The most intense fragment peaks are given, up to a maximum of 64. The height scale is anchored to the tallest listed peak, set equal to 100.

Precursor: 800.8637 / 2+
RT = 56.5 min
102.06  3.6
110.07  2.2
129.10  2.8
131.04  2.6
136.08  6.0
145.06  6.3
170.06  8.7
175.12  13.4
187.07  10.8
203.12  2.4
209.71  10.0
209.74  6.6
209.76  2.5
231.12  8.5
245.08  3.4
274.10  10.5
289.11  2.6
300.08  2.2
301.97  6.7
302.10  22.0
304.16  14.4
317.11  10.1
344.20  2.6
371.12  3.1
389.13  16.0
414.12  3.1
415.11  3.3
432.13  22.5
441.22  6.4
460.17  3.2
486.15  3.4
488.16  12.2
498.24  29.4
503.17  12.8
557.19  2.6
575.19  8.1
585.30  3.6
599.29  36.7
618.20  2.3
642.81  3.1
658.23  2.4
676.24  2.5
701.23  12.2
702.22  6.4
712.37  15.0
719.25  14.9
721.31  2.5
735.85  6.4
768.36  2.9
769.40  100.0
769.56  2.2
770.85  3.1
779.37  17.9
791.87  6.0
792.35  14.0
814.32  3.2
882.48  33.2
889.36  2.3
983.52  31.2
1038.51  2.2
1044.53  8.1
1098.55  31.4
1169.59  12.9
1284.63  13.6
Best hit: [Carbamyl]-SGEDADTLGLTGHER (90%)
Elemental formula: C63H101N21O28
Mass error: +0.2 ppm
Bond coverage: 13 of 14
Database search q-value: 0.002
Residues the ladder does not order: G2-E3
Marked peaks: 175.12 y1, 304.16 y2, 441.22 y3, 498.24 y4, 599.29 y5, 712.37 y6, 769.40 y7, 882.48 y8, 983.52 y9, 1098.55 y10, 1169.59 y11, 585.30 y11²⁺, 1284.63 y12, 642.81 y12²⁺, 735.85 y14²⁺, 131.04 b1, 317.11 b3, 432.13 b4, 503.17 b5, 618.20 b6, 719.25 b7, 889.36 b9, 170.06 b2-H2O, 414.12 b4-H2O, 701.23 b7-H2O, 814.32 b8-H2O, 289.11 a3, 792.35 prec-NH3²⁺, 187.07 internal GE, 245.08 internal ED, 302.10 internal GED, 102.06 immonium E, 110.07 immonium H

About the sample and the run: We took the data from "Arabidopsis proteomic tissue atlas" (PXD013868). The sample under study is from Arabidopsis thaliana. Recorded for this sample: strain: Columbia-0; genotype: wild type. Proteolysis was carried out with trypsin. Measured on Q Exactive HF (HCD).